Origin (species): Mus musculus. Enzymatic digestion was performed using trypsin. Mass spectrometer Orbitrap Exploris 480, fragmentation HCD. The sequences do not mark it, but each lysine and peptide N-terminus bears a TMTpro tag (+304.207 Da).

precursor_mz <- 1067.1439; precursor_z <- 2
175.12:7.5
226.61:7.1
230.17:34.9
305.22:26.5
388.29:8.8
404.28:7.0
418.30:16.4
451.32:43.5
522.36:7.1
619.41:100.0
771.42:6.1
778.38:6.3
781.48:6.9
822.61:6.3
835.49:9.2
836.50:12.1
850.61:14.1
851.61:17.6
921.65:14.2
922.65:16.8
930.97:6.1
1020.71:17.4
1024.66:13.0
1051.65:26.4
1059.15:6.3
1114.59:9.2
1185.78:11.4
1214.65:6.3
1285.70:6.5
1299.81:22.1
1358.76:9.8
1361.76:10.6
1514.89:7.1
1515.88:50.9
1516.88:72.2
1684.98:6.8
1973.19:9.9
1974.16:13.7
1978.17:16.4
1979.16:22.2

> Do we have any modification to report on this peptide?
None to report.

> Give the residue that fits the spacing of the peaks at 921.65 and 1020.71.
Difference 99.06, in line with valine (V) (residue mass 99.07).

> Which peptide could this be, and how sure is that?
IKAVYDTDPAK (prob. 99%)

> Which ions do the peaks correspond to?
451.32  y1 +K
522.36  y2 +A
619.41  y3 +P
835.49  y5 +TD
418.30  b1 +I
850.61  b2 +K
921.65  b3 +A
1020.71  b4 +V
1514.89  b8
822.61  a2
305.22  cleaved tag